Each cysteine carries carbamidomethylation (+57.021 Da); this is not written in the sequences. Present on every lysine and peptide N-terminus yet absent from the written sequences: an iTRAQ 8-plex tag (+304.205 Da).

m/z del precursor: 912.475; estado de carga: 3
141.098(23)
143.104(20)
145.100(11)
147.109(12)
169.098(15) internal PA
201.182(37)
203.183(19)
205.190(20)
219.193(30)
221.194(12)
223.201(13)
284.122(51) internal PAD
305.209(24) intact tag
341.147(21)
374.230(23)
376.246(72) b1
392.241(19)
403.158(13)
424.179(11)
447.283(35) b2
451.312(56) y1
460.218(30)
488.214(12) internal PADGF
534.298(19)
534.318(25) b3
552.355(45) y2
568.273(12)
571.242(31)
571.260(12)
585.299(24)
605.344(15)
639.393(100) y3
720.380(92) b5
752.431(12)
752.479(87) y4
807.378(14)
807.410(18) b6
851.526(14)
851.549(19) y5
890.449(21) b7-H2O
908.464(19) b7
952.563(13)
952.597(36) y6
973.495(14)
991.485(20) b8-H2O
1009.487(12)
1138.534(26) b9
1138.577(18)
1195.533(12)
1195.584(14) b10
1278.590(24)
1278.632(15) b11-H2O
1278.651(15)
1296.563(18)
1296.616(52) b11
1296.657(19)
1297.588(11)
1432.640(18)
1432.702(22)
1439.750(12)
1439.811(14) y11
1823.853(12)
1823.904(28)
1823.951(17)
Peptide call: AASADSTTEGTPADGFTVLSTK
Reliability: 99%
Elemental formula: C103[13C]14H191N29[15N]2O43
Calculated monoisotopic mass: 2734.4122 Da
Intensity explained: 54%
Protein match: Macro domain-containing protein (MACROH2A1, A0ABI7XP10)
Location: 176-197
Species: Felis catus
Measured neutral mass: 2734.403 Da
Order taken from the database: A4-D5, T8-E9, P12-F16

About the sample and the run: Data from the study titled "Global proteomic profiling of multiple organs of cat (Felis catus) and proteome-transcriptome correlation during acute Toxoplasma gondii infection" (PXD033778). The sample was prepared from Felis catus. Experimental condition: time: 7 days post-infection. Protein digestion was performed with trypsin. The peptides were measured on TripleTOF 5600.